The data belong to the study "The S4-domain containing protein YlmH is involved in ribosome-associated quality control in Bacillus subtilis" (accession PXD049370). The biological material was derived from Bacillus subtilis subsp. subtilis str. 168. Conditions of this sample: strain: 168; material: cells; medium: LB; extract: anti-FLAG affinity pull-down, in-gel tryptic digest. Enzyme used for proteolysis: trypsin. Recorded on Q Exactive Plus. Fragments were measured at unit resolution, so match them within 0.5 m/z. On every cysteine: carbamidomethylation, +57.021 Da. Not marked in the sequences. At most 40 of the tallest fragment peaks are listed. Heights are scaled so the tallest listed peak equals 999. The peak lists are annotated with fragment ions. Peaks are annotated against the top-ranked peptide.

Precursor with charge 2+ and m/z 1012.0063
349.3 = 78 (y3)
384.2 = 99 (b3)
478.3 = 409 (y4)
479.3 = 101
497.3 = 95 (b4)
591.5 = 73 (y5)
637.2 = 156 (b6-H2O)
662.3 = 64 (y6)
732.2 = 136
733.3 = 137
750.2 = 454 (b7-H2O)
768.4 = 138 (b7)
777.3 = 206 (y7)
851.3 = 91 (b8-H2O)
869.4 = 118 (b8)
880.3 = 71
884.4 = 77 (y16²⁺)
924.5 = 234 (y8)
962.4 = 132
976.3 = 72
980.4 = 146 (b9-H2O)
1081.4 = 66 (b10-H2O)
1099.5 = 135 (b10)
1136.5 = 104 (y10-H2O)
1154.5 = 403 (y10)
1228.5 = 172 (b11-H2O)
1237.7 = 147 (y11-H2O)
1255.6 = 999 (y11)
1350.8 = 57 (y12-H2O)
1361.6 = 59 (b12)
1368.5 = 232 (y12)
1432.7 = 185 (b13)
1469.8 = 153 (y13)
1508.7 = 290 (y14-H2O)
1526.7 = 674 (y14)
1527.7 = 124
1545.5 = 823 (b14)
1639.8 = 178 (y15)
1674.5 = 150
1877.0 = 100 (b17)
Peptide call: (+42.01)-VNQIGTLTETFDAIEMAK (prob. 0.75)
Precursor neutral mass: 2021.998 Da